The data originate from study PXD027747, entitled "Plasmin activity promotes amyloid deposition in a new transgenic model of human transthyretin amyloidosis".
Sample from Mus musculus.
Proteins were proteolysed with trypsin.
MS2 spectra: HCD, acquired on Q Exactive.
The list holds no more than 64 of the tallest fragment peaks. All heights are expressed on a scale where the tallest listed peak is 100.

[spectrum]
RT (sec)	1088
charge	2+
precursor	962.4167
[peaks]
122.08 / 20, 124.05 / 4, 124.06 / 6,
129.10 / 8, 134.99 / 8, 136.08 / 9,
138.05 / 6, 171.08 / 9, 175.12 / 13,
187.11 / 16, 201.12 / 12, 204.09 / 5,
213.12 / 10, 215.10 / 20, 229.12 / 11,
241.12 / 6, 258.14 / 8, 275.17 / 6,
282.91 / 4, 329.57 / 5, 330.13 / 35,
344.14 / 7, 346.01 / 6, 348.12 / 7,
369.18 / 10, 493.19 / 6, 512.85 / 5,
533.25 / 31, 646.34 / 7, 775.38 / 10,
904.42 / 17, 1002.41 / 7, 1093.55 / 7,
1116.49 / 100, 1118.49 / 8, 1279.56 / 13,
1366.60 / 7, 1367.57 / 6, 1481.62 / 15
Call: DVDIDSYPDEELPCSAR
Confidence: high, 99%
Mods: none
Formula: C80H122N20O33S
Precursor mass error: -0.8 ppm
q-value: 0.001
Order not fixed by the main ion series: D1-V2, D5-S6, P8-D9, P13-A16
Annotation:
* 136.08 = imm Y
* 175.12 = y1
* 187.11 = a2
* 201.12 = int. DI-28
* 215.10 = b2
* 229.12 = int. DI
* 330.13 = b3
* 344.14 = int. DID
* 533.25 = y5
* 646.34 = y6
* 775.38 = y7
* 904.42 = y8
* 1002.41 = b9-18
* 1116.49 = y10
* 1279.56 = y11
* 1481.62 = y13